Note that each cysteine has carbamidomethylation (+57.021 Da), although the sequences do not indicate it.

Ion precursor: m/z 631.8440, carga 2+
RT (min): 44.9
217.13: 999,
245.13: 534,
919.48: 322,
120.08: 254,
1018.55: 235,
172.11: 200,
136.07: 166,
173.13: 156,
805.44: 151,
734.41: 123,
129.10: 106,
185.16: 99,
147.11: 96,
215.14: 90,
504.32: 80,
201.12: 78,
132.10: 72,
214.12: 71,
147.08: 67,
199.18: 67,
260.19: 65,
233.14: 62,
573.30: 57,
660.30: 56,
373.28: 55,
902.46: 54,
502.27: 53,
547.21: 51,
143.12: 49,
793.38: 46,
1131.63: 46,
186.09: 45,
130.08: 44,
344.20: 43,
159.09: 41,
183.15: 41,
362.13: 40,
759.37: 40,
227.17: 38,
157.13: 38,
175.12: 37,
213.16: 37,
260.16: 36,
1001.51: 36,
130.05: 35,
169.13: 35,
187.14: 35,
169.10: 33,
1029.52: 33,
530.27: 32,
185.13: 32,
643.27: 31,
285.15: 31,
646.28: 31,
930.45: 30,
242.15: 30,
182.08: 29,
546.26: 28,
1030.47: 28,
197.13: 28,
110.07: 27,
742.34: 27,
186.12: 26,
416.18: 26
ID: MLVNATEMLIK, probability 0.50 or MLVNATEMLLK, probability 0.50
Mass alone cannot separate the I and L versions.
Measured neutral mass: 1261.673 Da
Interpreted peaks (first sequence): 129.10: y1-H2O | 130.08: y1-NH3 | 147.11: y1 | 185.16: int LV-CO | 186.09: int NA | 186.12: int VN-CO | 199.18: int LI-CO | 213.16: int LV | 214.12: int VN | 217.13: a2 | 227.17: int LI | 245.13: b2 | 260.19: y2 | 285.15: int VNA | 344.20: b3 | 362.13: int TEM | 373.28: y3 | 416.18: int NATE | 504.32: y4 | 734.41: y6 | 742.34: b7-NH3 | 759.37: b7 | 805.44: y7 | 902.46: y8-NH3 | 919.48: y8 | 1018.55: y9 | 1131.63: y10

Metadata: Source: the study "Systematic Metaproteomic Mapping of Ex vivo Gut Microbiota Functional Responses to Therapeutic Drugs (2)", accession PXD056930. The sample: organism: human gut metagenome; material: feces (ex vivo cultured gut microbiota). The peptides result from digestion with trypsin. Mass spectrometer Orbitrap Exploris 480, fragmentation HCD.